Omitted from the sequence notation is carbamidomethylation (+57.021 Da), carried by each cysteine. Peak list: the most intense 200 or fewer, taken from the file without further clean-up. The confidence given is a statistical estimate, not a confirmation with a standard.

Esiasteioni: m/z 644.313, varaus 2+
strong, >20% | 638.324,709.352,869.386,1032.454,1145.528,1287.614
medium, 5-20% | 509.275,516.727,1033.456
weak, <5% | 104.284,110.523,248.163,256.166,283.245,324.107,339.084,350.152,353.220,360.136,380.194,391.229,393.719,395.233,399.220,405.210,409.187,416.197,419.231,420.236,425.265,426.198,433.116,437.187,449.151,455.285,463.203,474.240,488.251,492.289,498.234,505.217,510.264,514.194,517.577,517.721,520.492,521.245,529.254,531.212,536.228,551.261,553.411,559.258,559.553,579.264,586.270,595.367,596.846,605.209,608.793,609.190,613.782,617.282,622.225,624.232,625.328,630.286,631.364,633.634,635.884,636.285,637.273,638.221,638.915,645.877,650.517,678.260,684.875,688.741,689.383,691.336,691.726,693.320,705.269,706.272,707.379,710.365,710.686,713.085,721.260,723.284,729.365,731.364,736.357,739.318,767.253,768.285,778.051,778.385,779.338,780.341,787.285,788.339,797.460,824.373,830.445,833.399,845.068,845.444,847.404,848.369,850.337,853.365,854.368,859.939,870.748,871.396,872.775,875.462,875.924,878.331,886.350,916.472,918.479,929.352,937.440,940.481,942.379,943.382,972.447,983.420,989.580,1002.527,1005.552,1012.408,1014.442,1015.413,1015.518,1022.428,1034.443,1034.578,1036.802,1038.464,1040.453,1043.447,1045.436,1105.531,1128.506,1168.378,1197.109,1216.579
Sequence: AALYCAENFTK, confident, 99%
Formula: C57H86N14O18S
Calculated mass: 1286.5965 Da
Matched intensity: 66%
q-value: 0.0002
Order taken from the database: T10-K11
Annotation:
- y2 +TK, 248.163
- y3 +F, 395.233
- y4 +N, 509.275
- y5 +E, 638.324
- y6 +A, 709.352
- y7 +C, 869.386
- y8 +Y, 1032.454
- y8 2+, 516.727
- y9 +L, 1145.528
- y10 +A, 1216.579
- y10 2+, 608.793
- b3 +AAL, 256.166
- b4 +Y, 419.231
- b5 +C, 579.264
- b7 +AE, 779.338
- b9 +NF, 1040.453
- y6-H2O, 691.336
- y7-H2O 2+, 426.198
- y8-H2O, 1014.442
- y8-NH3, 1015.413
- y9-NH3, 1128.506
- b9-H2O, 1022.428
- p, 1287.614
- int. LYC, 437.187
- b4 13C, 420.236
- b7 13C, 780.341
- y8 13C, 1033.456

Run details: Species sampled: Phytophthora nicotianae. Sample details: material: zoospore flagella membrane fraction; time: zoospore stage; medium: V8 liquid medium, then 2% water agar for 7 days, zoospores released in water; extract: membrane-enriched (Mem-PER), SDS-PAGE gel band in-gel tryptic digest. The proteins were cleaved with trypsin. The instrument was timsTOF Pro.